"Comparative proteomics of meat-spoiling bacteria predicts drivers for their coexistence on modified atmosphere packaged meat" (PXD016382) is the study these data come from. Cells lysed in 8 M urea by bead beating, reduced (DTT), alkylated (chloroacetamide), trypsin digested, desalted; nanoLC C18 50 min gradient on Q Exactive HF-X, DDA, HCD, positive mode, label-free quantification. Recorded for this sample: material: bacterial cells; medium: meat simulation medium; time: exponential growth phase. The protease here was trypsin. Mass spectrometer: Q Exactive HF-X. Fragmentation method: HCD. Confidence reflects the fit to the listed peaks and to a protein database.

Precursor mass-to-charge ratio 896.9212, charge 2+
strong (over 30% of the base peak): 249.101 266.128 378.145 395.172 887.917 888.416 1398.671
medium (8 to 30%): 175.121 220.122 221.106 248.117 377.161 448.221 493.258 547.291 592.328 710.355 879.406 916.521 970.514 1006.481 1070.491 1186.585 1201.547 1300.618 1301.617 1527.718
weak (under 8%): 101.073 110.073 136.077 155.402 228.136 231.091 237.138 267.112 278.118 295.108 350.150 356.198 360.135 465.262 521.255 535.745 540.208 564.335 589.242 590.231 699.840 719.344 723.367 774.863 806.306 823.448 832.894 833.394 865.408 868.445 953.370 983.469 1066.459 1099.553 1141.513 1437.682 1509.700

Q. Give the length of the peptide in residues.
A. 15 residues.

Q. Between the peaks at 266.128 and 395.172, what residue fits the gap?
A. The interval measures 129.044 and matches glutamate (E), residue mass 129.043.

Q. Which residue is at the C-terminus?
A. Arginine [R].

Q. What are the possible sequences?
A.
- QHEPDSEFLYVGSER, very strong

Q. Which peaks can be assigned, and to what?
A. 175.121: y1; 448.221: y4; 547.291: y5; 710.355: y6; 823.448: y7; 970.514: y8; 1099.553: y9; 1186.585: y10; 1301.617: y11; 1398.671: y12; 699.840: y12(2+); 1527.718: y13; 832.894: y14(2+); 266.128: b2; 395.172: b3; 1509.700: y13-H2O; 248.117: b2-H2O; 249.101: b2-NH3; 377.161: b3-H2O; 378.145: b3-NH3; 589.242: b5-H2O; 590.231: b5-NH3; 806.306: b7-NH3; 953.370: b8-NH3; 1066.459: b9-NH3; 101.073: a1; 887.917: precursor-H2O(2+); 888.416: precursor-NH3(2+); 267.112: int. HE; 110.073: Imm-H; 136.077: Imm-Y; 833.394: y14(2+) iso1

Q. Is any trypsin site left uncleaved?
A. No, none.

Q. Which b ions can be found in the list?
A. b2 and b3.